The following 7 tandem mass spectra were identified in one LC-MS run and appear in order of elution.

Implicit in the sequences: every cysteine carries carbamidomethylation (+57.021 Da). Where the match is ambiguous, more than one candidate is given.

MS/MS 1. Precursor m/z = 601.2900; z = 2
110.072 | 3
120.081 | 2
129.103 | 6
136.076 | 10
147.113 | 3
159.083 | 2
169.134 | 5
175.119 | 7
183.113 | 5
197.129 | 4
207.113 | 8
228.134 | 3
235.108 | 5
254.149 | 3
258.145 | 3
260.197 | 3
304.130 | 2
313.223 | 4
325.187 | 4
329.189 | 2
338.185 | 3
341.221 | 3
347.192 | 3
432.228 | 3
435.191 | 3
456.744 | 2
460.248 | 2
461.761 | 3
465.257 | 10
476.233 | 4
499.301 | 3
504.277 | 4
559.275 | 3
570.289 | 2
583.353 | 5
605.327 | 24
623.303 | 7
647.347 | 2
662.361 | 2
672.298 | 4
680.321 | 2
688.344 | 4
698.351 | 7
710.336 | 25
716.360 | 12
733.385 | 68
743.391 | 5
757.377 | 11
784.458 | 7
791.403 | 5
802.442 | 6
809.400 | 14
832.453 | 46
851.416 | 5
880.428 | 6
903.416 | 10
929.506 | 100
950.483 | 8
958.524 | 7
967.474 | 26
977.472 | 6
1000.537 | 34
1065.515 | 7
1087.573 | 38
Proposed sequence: YASAVSFEAEK
Match confidence: confident, 99%
Mods: none; Backbone bonds with an ion: 7 of 10; Protein match: Uncharacterized protein (PPAR00522_LOCUS7321, A0A7S0YDV1); Order taken from the database: Y1-A2, S3-A4, A9-E10
Fragment assignments: 120.08 (imm(F)) | 129.10 (y1-H2O) | 136.08 (imm(Y)) | 147.11 (y1) | 207.11 (a2) | 235.11 (b2) | 258.15 (y2-H2O) | 304.13 (b3-H2O) | 347.19 (y3) | 476.23 (y4) | 623.30 (y5) | 710.34 (y6) | 809.40 (y7) | 967.47 (y9)

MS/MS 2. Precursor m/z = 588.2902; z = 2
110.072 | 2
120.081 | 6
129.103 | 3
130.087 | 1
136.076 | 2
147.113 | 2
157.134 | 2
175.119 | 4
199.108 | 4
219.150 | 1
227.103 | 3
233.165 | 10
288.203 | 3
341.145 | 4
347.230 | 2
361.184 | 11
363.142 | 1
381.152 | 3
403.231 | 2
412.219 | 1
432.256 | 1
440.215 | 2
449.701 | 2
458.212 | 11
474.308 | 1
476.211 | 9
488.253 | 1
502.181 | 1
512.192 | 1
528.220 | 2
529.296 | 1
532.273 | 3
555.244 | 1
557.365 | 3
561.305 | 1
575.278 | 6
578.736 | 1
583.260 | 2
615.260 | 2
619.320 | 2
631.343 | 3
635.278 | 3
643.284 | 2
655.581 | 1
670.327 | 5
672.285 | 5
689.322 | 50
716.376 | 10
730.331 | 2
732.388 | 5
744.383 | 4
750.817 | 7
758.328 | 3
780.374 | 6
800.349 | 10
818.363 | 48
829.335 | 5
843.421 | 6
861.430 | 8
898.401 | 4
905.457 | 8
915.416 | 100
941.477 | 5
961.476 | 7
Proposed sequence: FLPENVDEGR
Match confidence: confident, 99%
Mods: none; Backbone bonds with an ion: 7 of 9; Order taken from the database: F1-L2, E8-G9
Fragment assignments: 120.08 (imm(F)) | 175.12 (y1) | 199.11 (int(PE-CO)) | 227.10 (int(PE)) | 233.17 (a2) | 341.15 (int(PEN)) | 361.18 (y3) | 440.22 (int(PENV)) | 449.70 (y8-NH3^2) | 458.21 (y8^2) | 476.21 (y4) | 555.24 (int(PENVD)) | 575.28 (y5) | 689.32 (y6) | 800.35 (y7-H2O) | 818.36 (y7) | 915.42 (y8)
Probably mixed in: ALMETVEANAK (2+), giving 147.11 (y1) | 403.23 (y4) | 532.27 (y5) | 631.34 (y6) | 732.39 (y7) | 861.43 (y8)

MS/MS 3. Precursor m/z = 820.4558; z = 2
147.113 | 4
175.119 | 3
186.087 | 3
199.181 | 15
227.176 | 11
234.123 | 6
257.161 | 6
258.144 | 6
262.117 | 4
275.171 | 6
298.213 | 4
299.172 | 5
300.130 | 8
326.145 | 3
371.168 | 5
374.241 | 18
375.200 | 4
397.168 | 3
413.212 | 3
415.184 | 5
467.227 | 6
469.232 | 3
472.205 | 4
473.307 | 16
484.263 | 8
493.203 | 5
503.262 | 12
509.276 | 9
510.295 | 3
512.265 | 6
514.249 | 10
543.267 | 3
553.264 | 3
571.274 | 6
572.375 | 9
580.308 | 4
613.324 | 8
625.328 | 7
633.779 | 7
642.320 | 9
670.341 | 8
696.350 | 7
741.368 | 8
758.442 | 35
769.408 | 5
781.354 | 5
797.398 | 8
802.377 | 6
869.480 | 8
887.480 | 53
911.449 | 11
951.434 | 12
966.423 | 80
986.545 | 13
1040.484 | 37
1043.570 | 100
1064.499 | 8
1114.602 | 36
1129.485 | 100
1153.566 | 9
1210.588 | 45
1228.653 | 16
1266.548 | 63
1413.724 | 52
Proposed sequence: IIANNAGVEGEVVVQK
Match confidence: confident, 99%
Mods: none; Backbone bonds with an ion: 13 of 15; Protein match: Uncharacterized protein (PPAR00522_LOCUS17407, A0A7S0VAL2); Order taken from the database: G10-E11
Fragment assignments: 147.11 (y1) | 186.09 (int(AN)) | 199.18 (a2) | 227.18 (b2) | 257.16 (y2-H2O) | 258.14 (y2-NH3) | 275.17 (y2) | 298.21 (b3) | 299.17 (int(IAN)) | 300.13 (int(ANN)) | 371.17 (int(ANNA)) | 374.24 (y3) | 413.21 (int(IANN)) | 415.18 (int(VEGE)) | 473.31 (y4) | 509.28 (b5-NH3) | 572.38 (y5) | 580.31 (b6-NH3) | 758.44 (y7) | 869.48 (y8-H2O) | 887.48 (y8) | 986.55 (y9) | 1043.57 (y10) | 1114.60 (y11) | 1228.65 (y12) | 1413.72 (y14)

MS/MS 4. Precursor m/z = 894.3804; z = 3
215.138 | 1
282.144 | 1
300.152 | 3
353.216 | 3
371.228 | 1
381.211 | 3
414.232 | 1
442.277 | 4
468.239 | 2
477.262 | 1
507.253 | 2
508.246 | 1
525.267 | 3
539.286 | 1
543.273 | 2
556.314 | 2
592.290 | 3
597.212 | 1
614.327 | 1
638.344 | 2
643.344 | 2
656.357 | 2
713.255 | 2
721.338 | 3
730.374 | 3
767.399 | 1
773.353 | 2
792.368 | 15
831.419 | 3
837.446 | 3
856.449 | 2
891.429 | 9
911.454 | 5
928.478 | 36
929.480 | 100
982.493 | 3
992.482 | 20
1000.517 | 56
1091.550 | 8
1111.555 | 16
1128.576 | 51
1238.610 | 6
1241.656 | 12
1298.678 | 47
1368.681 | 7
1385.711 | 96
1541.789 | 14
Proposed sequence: NDDDEAKEEM(ox)YSFVTVAEDQTTK
Match confidence: fairly confident, 90%
Mods: oxidation on M10; Backbone bonds with an ion: 9 of 22; Protein match: 60S ribosomal protein L31 (PPAR00522_LOCUS1009, A0A7S0Y7K8); Order taken from the database: N1-M10, Y11-S12, Q20-K23
Fragment assignments: 477.26 (y4) | 592.29 (y5) | 597.21 (b10^2) | 713.26 (b12-H2O^2) | 721.34 (y6) | 792.37 (y7) | 891.43 (y8) | 992.48 (y9) | 1091.55 (y10) | 1238.61 (y11)

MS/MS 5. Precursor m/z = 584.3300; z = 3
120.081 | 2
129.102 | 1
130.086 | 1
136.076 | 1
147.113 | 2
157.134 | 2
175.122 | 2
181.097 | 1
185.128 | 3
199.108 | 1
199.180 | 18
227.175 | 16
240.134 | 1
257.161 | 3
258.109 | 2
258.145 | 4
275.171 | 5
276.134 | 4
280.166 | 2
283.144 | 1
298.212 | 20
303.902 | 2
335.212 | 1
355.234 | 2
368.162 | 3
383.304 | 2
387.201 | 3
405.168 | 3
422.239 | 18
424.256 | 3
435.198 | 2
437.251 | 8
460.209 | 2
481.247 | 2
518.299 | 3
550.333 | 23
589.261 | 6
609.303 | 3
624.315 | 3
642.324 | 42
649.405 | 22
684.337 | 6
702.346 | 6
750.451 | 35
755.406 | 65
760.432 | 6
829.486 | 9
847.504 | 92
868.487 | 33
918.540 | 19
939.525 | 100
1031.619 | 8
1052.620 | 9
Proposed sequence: TTFGEALLAPTVIYVR
Match confidence: confident, 99%
Mods: none; Backbone bonds with an ion: 8 of 15; Protein match: Phosphoribosylformylglycinamidine cyclo-ligase (PPAR00522_LOCUS17058, A0A7S0VJZ2); Order taken from the database: T1-L7, Y14-V15
Fragment assignments: 120.08 (imm(F)) | 136.08 (imm(Y)) | 175.12 (y1) | 257.16 (y2-NH3) | 258.11 (int(GEA)) | 298.21 (int(ALL)) | 424.26 (y7^2) | 437.25 (y3) | 550.33 (y4) | 589.26 (b6-H2O) | 649.41 (y5) | 702.35 (b7-H2O) | 750.45 (y6) | 829.49 (y7-H2O) | 847.50 (y7) | 918.54 (y8) | 1031.62 (y9)

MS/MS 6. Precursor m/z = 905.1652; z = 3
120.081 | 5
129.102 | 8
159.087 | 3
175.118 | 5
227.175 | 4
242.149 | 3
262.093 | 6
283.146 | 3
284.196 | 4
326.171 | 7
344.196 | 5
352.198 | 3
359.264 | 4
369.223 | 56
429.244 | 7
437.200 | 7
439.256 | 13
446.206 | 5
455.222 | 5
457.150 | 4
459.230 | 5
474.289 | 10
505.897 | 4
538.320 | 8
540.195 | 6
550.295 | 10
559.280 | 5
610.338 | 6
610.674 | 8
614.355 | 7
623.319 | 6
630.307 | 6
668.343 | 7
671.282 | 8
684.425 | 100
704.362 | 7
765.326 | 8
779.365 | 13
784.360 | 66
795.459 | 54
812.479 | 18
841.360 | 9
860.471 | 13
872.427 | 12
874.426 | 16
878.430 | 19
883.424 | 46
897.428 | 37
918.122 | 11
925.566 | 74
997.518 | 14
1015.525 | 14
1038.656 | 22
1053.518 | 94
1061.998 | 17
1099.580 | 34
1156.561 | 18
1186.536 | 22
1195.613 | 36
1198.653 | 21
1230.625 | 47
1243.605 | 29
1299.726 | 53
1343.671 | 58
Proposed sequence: AAKPFVNGGLSGMLATCIIQPIDLVK
Match confidence: fairly confident, 90%
Mods: only the fixed ones; Backbone bonds with an ion: 9 of 25; Protein match: Uncharacterized protein (PPAR00522_LOCUS8147, A0A6U0UXS4); Order taken from the database: A1-G12, L14-A15, T16-C17, P21-I22, L24-K26
Fragment assignments: 120.08 (imm(F)) | 129.10 (y1-H2O) | 326.17 (int(PID)) | 344.20 (int(PFV)) | 359.26 (y3) | 446.21 (int(LATC)) | 474.29 (y4) | 538.32 (int(PIDLV)) | 550.30 (b12^2) | 684.43 (y6) | 795.46 (y7-NH3) | 812.48 (y7) | 925.57 (y8) | 1015.53 (b20^2) | 1038.66 (y9) | 1099.58 (b12) | 1230.63 (b13) | 1299.73 (y11)

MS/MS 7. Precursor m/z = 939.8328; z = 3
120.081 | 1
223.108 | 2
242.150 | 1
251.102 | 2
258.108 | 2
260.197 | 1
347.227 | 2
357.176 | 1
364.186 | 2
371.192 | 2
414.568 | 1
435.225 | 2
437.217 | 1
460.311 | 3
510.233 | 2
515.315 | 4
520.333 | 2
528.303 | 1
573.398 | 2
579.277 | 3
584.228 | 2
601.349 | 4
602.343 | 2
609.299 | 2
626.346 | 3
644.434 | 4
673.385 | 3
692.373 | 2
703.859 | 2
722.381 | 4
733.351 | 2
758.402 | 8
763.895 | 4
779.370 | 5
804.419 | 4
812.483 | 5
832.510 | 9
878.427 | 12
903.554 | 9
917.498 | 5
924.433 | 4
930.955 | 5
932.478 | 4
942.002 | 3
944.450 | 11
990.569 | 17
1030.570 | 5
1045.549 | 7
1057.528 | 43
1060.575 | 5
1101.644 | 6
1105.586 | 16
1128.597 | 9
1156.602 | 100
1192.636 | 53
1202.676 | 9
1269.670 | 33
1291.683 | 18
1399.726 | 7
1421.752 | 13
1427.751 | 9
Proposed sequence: SYIALGSHDLVIQEVSDSASTALLSIK
Match confidence: confident, 99%
Mods: none; Backbone bonds with an ion: 18 of 26; Protein match: Coatomer subunit epsilon (PPAR00522_LOCUS17891, A0A7S0VBN2); Order taken from the database: S1-Y2, L5-S7, H8-D9, Q13-E14, S16-D17, S20-T21, I26-K27
Fragment assignments: 223.11 (a2) | 242.15 (int(IQ)) | 251.10 (b2) | 258.11 (int(QE)) | 260.20 (y2) | 347.23 (y3) | 357.18 (int(QEV)) | 364.19 (b3) | 371.19 (int(IQE)) | 435.23 (b4) | 460.31 (y4) | 573.40 (y5) | 626.35 (b12-H2O^2) | 644.43 (y6) | 692.37 (b7) | 763.90 (b14^2) | 804.42 (b15-H2O^2) | 832.51 (y8) | 903.55 (y9) | 944.45 (b9) | 990.57 (y10) | 1057.53 (b10) | 1128.60 (a11) | 1156.60 (b11) | 1192.64 (y12) | 1269.67 (b12)

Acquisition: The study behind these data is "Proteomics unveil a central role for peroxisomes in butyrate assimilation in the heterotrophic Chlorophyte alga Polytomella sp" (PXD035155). The sample was prepared from Polytomella sp. SAG 198.80. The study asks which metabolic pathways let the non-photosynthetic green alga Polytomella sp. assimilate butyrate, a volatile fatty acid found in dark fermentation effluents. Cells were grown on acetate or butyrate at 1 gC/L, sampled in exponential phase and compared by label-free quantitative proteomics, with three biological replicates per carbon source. Recorded for this sample: strain: SAG 198.80; material: cells; medium: HAP medium with acetate (1 gC/L); time: exponential growth phase. Protein cleavage by trypsin. Acquisition instrument: Q Exactive HF.